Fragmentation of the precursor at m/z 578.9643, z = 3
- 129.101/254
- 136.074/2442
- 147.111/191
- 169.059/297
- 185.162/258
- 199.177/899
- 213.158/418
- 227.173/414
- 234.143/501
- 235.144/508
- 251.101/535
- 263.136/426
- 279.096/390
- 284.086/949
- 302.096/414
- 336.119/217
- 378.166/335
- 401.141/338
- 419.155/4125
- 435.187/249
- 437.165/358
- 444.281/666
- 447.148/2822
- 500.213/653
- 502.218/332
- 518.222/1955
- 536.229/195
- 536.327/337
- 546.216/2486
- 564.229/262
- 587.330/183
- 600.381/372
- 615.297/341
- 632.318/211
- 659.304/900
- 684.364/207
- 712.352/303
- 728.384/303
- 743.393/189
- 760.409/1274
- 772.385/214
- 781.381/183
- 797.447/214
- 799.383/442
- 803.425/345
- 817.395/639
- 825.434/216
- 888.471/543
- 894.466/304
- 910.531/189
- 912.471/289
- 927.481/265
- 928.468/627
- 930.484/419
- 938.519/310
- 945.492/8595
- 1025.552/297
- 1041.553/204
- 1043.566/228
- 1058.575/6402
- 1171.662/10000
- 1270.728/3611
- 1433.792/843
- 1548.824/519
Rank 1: EGDYVIIGQC(cam)RPLSK
Assignment confidence: secure
Modified residues: carbamidomethylation on C10
Chemical formula: C75H123N21O24S
Precursor error: -3.4 ppm
Share of listed intensity explained: 76%
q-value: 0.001
Neutral mass: 1733.871 Da
Order not shown by the fragments: P12-L13
Identified fragments: y1-H2O at 129.101, imm Y at 136.074, y1 at 147.111, b2-H2O at 169.059, VI internal at 213.158, II internal at 227.173, y2 at 234.143, DY-CO internal at 251.101, DY internal at 279.096, b3-H2O at 284.086, b3 at 302.096, GDY internal at 336.119, DYV internal at 378.166, GDYV internal at 435.187, y4 at 444.281, b4-H2O at 447.148, GQC(cam)R internal at 502.218, b5-H2O at 546.216, b5 at 564.229, y5 at 600.381, b6-H2O at 659.304, y6-NH3 at 743.393, y6 at 760.409, b7-H2O at 772.385, y14^2 at 803.425, y7 at 888.471, y8-H2O at 927.481, y8-NH3 at 928.468, y8 at 945.492, y9-NH3 at 1041.553, y9 at 1058.575, y10 at 1171.662, y11 at 1270.728, y12 at 1433.792, y13 at 1548.824

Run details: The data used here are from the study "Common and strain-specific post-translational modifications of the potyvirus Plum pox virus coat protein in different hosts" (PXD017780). Virions precipitated with methanol-chloroform, reduced, alkylated, digested with Lys-C/trypsin, phosphopeptides enriched by IMAC and Oligo R3, analyzed by nano LC-MS/MS on TripleTOF 5600 in data-dependent mode. enzyme=trypsin. Spectra were acquired on TripleTOF 5600.